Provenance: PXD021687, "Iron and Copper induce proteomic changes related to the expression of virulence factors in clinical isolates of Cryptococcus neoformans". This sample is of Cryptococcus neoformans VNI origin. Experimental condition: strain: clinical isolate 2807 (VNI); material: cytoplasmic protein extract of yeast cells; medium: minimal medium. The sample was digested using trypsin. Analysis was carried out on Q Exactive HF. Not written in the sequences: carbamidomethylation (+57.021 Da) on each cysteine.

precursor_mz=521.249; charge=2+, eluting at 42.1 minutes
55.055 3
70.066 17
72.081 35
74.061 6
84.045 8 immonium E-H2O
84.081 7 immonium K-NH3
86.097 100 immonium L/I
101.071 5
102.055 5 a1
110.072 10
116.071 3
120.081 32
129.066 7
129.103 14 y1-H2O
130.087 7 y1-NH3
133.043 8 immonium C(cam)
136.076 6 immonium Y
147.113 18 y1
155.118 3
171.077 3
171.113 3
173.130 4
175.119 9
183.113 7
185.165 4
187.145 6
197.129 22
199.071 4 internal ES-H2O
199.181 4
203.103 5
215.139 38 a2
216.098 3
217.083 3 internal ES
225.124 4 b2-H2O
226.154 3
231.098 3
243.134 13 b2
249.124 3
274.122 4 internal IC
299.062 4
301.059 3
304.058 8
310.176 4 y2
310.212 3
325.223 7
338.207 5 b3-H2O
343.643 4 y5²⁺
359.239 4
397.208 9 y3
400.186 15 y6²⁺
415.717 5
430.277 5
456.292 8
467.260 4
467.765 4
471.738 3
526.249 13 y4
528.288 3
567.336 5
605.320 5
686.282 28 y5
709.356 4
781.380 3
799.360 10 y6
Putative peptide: EIICESYK (confidence 99%)
PTMs: only the fixed ones | Elemental formula: C45H72N10O16S | Calculated mass: 1040.4848 Da | Bond coverage: 6 of 7 | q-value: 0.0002 | Protein match: Vacuolar protein sorting/targeting protein 10 (CNAG_02223, J9VM96) | Protein positions: 893-900 | Stretches of unproven order: E1-I2